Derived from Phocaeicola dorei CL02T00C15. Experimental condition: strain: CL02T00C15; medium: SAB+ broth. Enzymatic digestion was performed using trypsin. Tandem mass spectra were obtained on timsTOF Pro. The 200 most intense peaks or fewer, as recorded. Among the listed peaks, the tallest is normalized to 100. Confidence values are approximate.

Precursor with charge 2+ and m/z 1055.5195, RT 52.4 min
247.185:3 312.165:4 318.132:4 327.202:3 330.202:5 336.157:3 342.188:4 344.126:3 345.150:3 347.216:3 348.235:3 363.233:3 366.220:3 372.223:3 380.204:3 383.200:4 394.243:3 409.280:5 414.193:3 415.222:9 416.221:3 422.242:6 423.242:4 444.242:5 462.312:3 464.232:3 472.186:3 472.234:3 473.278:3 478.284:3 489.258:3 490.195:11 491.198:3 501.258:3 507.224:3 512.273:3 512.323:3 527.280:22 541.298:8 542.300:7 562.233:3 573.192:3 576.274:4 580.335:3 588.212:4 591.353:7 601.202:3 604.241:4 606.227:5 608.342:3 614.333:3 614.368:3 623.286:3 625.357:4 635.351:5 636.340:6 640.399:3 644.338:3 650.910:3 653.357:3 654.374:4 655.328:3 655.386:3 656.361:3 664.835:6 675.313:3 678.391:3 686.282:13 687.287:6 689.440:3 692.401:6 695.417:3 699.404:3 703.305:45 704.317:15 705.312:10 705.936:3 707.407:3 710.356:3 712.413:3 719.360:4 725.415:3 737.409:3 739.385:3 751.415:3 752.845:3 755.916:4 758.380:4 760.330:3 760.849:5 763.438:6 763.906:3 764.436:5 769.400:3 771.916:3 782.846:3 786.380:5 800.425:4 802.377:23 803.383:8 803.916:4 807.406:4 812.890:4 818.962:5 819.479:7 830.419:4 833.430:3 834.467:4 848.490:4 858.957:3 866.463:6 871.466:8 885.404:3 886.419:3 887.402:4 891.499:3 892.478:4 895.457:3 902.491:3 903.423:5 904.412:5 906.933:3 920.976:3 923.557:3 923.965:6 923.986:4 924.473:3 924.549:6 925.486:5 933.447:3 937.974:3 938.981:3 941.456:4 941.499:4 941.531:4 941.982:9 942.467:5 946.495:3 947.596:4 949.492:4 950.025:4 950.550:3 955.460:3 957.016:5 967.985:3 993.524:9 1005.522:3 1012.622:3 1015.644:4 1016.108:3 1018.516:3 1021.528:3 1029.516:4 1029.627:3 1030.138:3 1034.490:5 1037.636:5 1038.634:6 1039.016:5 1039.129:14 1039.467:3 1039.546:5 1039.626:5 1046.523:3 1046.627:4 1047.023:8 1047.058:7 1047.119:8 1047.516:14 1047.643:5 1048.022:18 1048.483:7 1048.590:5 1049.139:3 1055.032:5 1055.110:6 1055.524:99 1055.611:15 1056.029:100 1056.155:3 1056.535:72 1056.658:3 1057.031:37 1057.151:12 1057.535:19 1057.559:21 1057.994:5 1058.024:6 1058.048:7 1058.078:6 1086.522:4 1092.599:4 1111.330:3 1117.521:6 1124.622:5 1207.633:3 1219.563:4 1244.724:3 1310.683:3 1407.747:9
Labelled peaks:
  591.353 y5
  692.401 y6
  763.438 y7
  892.478 y8
  993.524 y9
  1092.599 y10
  1207.633 y11
  1407.747 y13
  941.456 y17++
  490.195 b4
  604.241 b5
  703.305 b6
  802.377 b7
  903.423 b8
  1117.521 b10
  330.202 y3-NH3
  472.186 b4-H2O
  686.282 b6-NH3
  885.404 b8-H2O
  675.313 a6
  1046.523 precursor-H2O++
  1047.023 precursor-NH3++
  1055.524 precursor++
  415.222 int VVTD
  491.198 b4 13C
  687.287 b6-NH3 13C
  764.436 y7 13C
  803.383 b7 13C
  1047.516 precursor-NH3++ 13C
  1048.022 precursor-NH3++ 13C2
  1056.029 precursor++ 13C
  1056.535 precursor++ 13C2
  1057.031 precursor++ 13C3
Interpretation: IDNM(ox)NVVTDVTEATLMTVK, probability 99%
Modifications: oxidation on M4
Elemental formula: C88H152N22O33S2
Error: -4.2 ppm
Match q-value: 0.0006
Order taken from the database: I1-D2, N3-M4, L15-K19